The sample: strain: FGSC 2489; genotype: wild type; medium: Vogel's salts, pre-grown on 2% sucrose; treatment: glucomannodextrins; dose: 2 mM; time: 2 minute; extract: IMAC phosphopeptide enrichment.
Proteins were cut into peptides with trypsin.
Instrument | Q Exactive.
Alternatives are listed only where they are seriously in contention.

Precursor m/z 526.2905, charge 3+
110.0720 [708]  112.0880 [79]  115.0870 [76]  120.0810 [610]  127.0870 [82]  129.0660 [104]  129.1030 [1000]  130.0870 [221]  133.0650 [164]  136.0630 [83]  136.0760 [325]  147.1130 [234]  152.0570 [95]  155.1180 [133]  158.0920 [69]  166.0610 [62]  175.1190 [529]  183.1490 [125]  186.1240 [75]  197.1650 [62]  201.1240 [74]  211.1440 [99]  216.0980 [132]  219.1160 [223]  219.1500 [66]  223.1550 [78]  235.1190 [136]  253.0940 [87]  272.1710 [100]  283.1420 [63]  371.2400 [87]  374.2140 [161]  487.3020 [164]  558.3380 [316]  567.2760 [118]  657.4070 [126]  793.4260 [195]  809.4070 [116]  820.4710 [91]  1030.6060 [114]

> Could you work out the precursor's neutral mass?
Neutral mass = 3 × (m/z − 1.00728) = 1575.850 Da.

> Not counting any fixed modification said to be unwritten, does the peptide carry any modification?
Yes. Modification list: oxidation on M1.

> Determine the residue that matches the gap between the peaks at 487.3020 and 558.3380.
Gap 71.0360: alanine (A), residue mass 71.0371.

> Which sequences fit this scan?
* M[Oxidation]VDGKPLYVALAQR [99%]

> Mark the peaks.
y1: 175.1190
y3: 374.2140
y4: 487.3020
y5: 558.3380
y6: 657.4070
y7: 820.4710
y9: 1030.6060
y1-NH3: 158.0920
a2: 219.1160
immonium R-NH3: 112.0880
immonium Y: 136.0760

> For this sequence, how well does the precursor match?
Compared with the calculated m/z (526.2887), the error amounts to +3.4 ppm.